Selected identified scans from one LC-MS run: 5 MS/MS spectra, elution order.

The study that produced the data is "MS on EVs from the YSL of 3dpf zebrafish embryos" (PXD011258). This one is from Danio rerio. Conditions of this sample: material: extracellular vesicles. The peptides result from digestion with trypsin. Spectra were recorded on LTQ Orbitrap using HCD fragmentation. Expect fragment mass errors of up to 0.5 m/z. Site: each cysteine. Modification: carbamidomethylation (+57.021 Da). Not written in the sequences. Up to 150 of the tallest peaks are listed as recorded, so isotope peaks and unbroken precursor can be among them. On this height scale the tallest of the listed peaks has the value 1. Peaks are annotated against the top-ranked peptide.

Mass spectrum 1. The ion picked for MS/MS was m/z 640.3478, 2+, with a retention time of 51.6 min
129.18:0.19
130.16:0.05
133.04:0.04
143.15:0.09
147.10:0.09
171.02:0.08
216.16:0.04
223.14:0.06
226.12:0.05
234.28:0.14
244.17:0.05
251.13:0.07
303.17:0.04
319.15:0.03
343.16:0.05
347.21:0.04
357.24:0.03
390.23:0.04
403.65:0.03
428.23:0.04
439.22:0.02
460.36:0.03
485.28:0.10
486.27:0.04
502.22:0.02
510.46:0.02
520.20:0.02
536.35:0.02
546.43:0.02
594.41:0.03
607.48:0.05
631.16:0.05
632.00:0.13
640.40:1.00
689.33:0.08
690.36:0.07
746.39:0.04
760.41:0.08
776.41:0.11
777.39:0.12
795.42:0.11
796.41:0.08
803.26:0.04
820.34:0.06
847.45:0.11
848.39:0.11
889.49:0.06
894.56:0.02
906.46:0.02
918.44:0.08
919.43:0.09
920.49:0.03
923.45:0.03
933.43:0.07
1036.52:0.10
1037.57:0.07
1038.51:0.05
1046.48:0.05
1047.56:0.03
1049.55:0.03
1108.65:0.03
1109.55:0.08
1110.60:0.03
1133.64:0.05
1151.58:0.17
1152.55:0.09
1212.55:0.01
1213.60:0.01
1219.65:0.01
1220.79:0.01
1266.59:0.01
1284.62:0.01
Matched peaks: 147.10 y1, 234.28 y2, 347.21 y3, 460.36 y4, 760.41 y7, 889.49 y8, 1036.52 y9, 1151.58 y10, 244.17 b2, 520.20 b4, 820.34 b7, 933.43 b8, 1046.48 b9, 1133.64 b10, 129.18 y1-18, 226.12 b2-18, 502.22 b4-18, 803.26 b7-17, 631.16 precursor-18^2, 1037.57 y9+i, 1047.56 b9+i, 1152.55 y10+i
First choice: KDFETAQLLSK (confidence 99%)
Modifications: none; Chemical formula: C57H94N14O19; Calculated mass: 1278.6820 Da; Backbone bonds with an ion: 8 of 10; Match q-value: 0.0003; Stretches of unproven order: T5-Q7

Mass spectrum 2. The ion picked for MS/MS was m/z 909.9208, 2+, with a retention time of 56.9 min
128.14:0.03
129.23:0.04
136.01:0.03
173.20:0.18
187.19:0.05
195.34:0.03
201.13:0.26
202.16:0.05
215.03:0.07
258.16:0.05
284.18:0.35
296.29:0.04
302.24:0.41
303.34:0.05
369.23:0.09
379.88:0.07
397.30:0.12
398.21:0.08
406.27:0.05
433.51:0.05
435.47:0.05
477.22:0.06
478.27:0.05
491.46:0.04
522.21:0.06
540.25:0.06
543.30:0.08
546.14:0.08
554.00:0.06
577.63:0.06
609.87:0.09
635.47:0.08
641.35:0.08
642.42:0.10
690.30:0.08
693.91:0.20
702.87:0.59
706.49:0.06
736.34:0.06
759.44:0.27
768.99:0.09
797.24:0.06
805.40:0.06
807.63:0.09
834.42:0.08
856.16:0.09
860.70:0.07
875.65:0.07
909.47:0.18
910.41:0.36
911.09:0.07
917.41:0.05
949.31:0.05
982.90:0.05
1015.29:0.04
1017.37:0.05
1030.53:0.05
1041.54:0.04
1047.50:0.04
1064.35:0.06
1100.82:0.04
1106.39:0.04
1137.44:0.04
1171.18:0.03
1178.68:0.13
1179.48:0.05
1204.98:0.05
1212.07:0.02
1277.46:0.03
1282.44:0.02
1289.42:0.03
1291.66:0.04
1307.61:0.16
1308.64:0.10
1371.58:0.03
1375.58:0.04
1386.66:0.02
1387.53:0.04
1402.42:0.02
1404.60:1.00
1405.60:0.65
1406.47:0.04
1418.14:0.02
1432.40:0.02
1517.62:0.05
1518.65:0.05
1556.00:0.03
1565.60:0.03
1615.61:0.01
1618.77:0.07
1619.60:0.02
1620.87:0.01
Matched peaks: 477.22 y4, 834.42 y7, 1178.68 y10, 1307.61 y11, 1404.60 y12, 702.87 y12^2, 1517.62 y13, 759.44 y13^2, 1618.77 y14, 201.13 b2, 302.24 b3, 641.35 b6, 1047.50 y9-17, 1386.66 y12-18, 1387.53 y12-17, 693.91 y12-18^2, 284.18 b3-18, 397.30 b4-18, 173.20 a2, 1179.48 y10+i, 1308.64 y11+i, 1405.60 y12+i, 1518.65 y13+i, 1619.60 y14+i
First choice: TVTLPENDDELDSTNR (confidence 99%)
Modifications: none; Chemical formula: C73H119N21O33; Calculated mass: 1817.8279 Da; Backbone bonds with an ion: 7 of 15; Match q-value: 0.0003; Source protein: DNA-directed RNA polymerase subunit beta (polr2b, A0A8M1N6S0); Protein positions: 870-885; Taxon: Danio rerio; Stretches of unproven order: T1-V2, N7-D9, E10-D12, S13-R16

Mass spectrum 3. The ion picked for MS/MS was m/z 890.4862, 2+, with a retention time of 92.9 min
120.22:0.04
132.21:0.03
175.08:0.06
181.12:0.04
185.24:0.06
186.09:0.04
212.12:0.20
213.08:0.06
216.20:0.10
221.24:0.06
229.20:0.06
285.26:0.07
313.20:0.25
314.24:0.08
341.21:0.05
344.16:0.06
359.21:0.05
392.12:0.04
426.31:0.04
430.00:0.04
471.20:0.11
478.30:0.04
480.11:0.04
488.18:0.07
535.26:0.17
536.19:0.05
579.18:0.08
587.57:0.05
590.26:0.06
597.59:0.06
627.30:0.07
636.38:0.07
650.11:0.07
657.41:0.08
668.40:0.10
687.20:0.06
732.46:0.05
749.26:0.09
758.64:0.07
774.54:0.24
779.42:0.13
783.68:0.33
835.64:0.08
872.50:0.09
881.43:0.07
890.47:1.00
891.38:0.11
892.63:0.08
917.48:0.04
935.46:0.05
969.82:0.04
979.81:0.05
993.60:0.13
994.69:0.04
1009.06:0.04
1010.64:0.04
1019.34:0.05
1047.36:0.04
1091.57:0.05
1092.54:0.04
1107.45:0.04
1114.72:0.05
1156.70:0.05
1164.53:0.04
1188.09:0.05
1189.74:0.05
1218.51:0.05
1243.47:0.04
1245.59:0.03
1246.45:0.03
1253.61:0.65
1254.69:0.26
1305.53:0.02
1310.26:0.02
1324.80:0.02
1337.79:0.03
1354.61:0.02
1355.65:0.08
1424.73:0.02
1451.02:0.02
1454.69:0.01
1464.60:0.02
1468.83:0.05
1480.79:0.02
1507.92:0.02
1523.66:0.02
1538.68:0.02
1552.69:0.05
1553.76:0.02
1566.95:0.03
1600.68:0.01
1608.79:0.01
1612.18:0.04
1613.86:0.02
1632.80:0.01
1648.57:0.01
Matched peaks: 175.08 y1, 579.18 y5, 779.42 y7, 993.60 y9, 1156.70 y10, 1253.61 y11, 627.30 y11^2, 1354.61 y12, 1468.83 y13, 783.68 y14^2, 426.31 b4, 1337.79 y12-17, 774.54 y14-18^2, 1424.73 b14-18, 881.43 precursor-18^2, 994.69 y9+i
First choice: LTPNTPYTITVAAVYR (confidence 99%)
Modifications: none; Chemical formula: C82H130N20O24; Calculated mass: 1778.9567 Da; Backbone bonds with an ion: 9 of 15; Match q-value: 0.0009; Source protein: Collagen alpha-1(XII) chain (col12a1b, A0A8M6YUY1); Protein positions: 1816-1831; Taxon: Danio rerio; Stretches of unproven order: L1-T2, T8-I9, T10-V11, A12-Y15

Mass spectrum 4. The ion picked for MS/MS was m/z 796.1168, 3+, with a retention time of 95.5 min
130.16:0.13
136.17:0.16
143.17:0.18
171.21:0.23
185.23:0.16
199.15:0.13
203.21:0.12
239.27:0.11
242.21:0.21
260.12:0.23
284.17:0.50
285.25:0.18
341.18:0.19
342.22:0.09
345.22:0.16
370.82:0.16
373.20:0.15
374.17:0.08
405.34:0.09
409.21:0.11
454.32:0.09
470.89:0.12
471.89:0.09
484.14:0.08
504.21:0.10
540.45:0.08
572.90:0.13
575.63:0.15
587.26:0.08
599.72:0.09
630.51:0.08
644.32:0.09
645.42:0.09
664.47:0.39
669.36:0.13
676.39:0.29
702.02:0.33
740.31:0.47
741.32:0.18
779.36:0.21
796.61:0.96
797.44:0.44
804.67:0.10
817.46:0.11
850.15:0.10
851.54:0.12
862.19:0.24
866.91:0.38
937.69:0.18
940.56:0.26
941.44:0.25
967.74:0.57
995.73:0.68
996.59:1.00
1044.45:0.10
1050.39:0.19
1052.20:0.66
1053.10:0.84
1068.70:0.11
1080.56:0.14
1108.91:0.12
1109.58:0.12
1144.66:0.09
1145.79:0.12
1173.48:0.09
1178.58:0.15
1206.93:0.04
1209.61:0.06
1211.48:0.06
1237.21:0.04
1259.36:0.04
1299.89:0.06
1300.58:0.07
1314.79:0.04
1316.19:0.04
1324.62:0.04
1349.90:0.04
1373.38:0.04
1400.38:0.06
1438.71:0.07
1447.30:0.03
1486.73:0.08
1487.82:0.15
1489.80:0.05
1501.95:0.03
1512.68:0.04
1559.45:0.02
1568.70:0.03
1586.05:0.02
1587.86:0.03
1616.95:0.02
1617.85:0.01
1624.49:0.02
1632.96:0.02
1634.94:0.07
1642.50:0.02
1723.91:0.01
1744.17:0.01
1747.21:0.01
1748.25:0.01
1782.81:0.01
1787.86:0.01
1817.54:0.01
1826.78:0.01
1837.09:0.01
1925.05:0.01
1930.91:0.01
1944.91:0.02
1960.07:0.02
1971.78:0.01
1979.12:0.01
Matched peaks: 260.12 y2, 373.20 y3, 940.56 y8, 470.89 y8^2, 1068.70 y9, 1486.73 y13, 1586.05 y14, 862.19 y15^2, 645.42 y17^3, 995.73 y18^2, 1052.20 y19^2, 702.02 y19^3, 1108.91 y20^2, 171.21 b2, 284.17 b3, 199.15 b4^2, 454.32 b5, 664.47 b7, 130.16 y1-17, 242.21 y2-18, 143.17 a2
First choice: GLIIGPIHVSSEDKPNELNLIK (confidence 99%)
Modifications: none; Chemical formula: C107H180N28O33; Calculated mass: 2385.3268 Da; Backbone bonds with an ion: 11 of 21; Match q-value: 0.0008; Source protein: Solute carrier family 3 member 2b isoform X1 (slc3a2b, A0ACD6B586); Protein positions: 151-172; Taxon: Danio rerio; Stretches of unproven order: G1-L2, P6-I7, S10-D13, P15-N19, I21-K22

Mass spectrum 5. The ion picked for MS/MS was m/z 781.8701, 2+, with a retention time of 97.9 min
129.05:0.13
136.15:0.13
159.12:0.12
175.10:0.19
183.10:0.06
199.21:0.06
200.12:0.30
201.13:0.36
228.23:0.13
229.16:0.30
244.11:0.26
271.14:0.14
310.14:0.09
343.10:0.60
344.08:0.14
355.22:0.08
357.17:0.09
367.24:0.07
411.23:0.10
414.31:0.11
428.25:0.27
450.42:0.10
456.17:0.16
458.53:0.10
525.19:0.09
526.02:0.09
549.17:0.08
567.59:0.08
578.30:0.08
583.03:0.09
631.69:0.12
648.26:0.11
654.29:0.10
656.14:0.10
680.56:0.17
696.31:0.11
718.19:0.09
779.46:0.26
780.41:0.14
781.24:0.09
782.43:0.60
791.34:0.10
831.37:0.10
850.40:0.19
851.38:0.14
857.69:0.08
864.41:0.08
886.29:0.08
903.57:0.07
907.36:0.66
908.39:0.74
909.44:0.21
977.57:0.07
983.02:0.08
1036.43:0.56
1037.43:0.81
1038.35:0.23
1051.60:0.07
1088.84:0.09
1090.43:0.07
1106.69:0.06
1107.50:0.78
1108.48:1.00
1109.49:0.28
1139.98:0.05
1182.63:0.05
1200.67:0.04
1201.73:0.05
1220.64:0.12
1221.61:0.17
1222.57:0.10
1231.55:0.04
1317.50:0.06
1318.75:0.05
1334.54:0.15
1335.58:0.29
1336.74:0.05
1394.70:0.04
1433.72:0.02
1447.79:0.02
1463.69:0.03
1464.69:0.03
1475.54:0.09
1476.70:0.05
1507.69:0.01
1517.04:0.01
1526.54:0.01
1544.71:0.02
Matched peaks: 175.10 y1, 648.26 y4, 779.46 y5, 850.40 y6, 907.36 y7, 1036.43 y8, 1107.50 y9, 1220.64 y10, 1334.54 y11, 1463.69 y12, 229.16 b2, 343.10 b3, 456.17 b4, 1090.43 y9-17, 1317.50 y11-17, 696.31 b7-17, 201.13 a2, 428.25 a4, 136.15 immonium Y, 780.41 y5+i
First choice: VENLAEGAMYYFR (confidence 99%)
Modifications: none; Chemical formula: C71H103N17O21S; Calculated mass: 1561.7235 Da; Backbone bonds with an ion: 10 of 12; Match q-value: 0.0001; Source protein: Titin isoform X1 (ttn.1, A0AC58GHJ4); Protein positions: 18520-18532; Taxon: Danio rerio; Stretches of unproven order: Y10-F12